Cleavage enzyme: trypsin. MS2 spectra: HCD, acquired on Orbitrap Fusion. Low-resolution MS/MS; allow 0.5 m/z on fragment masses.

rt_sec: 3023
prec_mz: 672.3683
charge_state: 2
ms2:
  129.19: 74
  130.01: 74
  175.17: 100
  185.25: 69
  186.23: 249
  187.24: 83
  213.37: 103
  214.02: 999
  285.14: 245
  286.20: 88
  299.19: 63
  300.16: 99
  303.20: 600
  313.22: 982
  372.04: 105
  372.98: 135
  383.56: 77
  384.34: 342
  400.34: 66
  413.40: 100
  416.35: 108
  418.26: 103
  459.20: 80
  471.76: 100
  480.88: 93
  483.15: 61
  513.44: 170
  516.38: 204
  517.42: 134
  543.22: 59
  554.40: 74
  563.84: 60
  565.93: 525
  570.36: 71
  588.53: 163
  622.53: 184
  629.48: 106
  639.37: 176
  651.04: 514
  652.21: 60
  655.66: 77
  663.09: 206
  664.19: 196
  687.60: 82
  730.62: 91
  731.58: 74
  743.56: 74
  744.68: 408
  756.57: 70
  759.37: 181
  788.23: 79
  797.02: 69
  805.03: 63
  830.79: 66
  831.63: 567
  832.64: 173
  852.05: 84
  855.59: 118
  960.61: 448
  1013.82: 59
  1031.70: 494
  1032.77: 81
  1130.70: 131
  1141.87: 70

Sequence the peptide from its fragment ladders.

Precursor m/z 672.3683 at 2+ works out to 1342.722 Da neutral mass.

For the y series, read from the C-terminus and start from water plus a proton (19.018):
y1 175.17: +156.15 = R
y2 303.20: +128.03 = K/Q
y3 418.26: +115.06 = D
y5 588.53: +170.27 = a gap that fits A + V, or G + L/I (order open)
y6 687.60: +99.07 = V
y7 744.68: +57.08 = G
y8 831.63: +86.95 = S
y9 960.61: +128.98 = E
y10 1031.70: +71.09 = A
y11 1130.70: +99.00 = V
End of the y ladder to MH+: 213.03 = a gap that fits G + R, or N + V (order open)

Reading the b ions from the N-terminus, with a proton (1.007) as the start:
b2 214.02: +213.01 = a gap that fits G + R, or N + V (order open)
b3 313.22: +99.20 = V
b4 384.34: +71.12 = A
b5 513.44: +129.10 = E
b(n) 756.57: +243.13 = a gap that fits D + K/Q, or E + N, or G + W, or R + S (order open)

Together the steps give <213.01>VAESGV<170.27>D(K/Q)R, with each open stretch written as its mass.

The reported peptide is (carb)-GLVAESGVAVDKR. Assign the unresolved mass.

Gap 213.01 -> (carb)-GL (213.111)
Gap 170.27 -> AV (170.106)
Peptide mass: 1342.720 Da (calculated).

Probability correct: 90%
Peak labels: 175.17 [y1], 186.23 [a2], 214.02 [b2], 285.14 [a3 or y2-H2O], 303.20 [y2], 313.22 [b3], 372.98 [y7^2], 384.34 [b4], 400.34 [y3-H2O], 416.35 [y8^2], 418.26 [y3], 480.88 [y9^2], 513.44 [b5], 516.38 [y10^2], 565.93 [y11^2], 570.36 [y5-H2O], 588.53 [y5], 622.53 [y12^2], 629.48 [a7], 639.37 [b7-H2O], 687.60 [y6], 744.68 [y7], 756.57 [b8], 831.63 [y8], 832.64 [y8+i], 960.61 [y9], 1031.70 [y10], 1032.77 [y10+i], 1130.70 [y11], 1141.87 [a12]